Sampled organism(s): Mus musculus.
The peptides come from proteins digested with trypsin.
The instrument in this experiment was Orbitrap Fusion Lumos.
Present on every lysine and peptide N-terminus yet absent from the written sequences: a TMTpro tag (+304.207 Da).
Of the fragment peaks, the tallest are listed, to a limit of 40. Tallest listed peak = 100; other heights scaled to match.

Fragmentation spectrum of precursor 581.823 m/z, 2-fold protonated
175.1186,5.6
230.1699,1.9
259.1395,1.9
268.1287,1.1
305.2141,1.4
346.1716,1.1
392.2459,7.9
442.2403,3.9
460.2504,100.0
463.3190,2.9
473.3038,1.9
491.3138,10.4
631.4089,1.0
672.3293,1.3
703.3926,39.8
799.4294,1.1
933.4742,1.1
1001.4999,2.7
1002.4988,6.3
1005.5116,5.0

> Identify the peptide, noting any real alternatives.
1. SVPDPSTR, confident

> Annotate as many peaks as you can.
ion	m/z
y1	175.1186
y4	460.2504
y6	672.3293
b1	392.2459
b2	491.3138
b4	703.3926
y2-NH3	259.1395
y3-NH3	346.1716
y4-H2O	442.2403
b2-H2O	473.3038
a2	463.3190
cleaved tag	305.2141

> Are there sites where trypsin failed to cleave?
No site was missed.

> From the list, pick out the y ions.
y1, y4 and y6.

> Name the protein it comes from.
Voltage-gated monoatomic cation channel TMEM109 (Tmem109, Q3UBX0), residues 178 to 185.